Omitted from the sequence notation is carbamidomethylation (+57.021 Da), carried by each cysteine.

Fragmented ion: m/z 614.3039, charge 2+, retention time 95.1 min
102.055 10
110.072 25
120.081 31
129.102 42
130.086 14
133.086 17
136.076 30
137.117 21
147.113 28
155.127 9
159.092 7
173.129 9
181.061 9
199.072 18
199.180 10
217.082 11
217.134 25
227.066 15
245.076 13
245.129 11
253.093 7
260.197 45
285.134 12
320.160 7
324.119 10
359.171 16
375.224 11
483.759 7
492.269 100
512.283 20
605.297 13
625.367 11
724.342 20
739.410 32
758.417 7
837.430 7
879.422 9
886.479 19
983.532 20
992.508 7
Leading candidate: EDPFNIHDLK
Posterior probability: 99%
Calculated monoisotopic mass: 1226.5932 Da
Error: +0.1 ppm
Intensity explained: 76%
From protein: ATP-dependent 6-phosphofructokinase, liver type (PFKL, P17858)
Location: 596-605
Precursor neutral mass: 1226.593 Da
Stretches of unproven order: E1-D2
Marked peaks:
102.055 10 a1
110.072 25 imm(H)
120.081 31 imm(F)
129.102 42 y1-H2O
130.086 14 y1-NH3
133.086 17 unknown
136.076 30 unknown
137.117 21 unknown
147.113 28 y1
155.127 9 unknown
159.092 7 unknown
173.129 9 unknown
181.061 9 unknown
199.072 18 unknown
199.180 10 unknown
217.082 11 a2
217.134 25 int(PF-CO)
227.066 15 b2-H2O
245.076 13 b2
245.129 11 int(PF)
253.093 7 int(HD)
260.197 45 y2
285.134 12 unknown
320.160 7 unknown
324.119 10 b3-H2O
359.171 16 int(PFN)
375.224 11 y3
483.759 7 y8-NH3++
492.269 100 y8++
512.283 20 y4
605.297 13 precursor-H2O++
625.367 11 y5
724.342 20 int(PFNIHD)
739.410 32 y6
758.417 7 unknown
837.430 7 unknown
879.422 9 unknown
886.479 19 y7
983.532 20 y8
992.508 7 unknown

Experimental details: The sample material stems from Homo sapiens. Clinical breast cancer samples from patients without and with lymph node involvement were profiled by quantitative proteomics to compare primary tumors, lymph node metastases and healthy breast tissue. Each sample was spiked with a super-SILAC mix of breast cancer cell lines as an internal standard. A separate validation cohort and single-shot runs were also measured, along with runs of cell lines. Peptides were fragmented with HCD.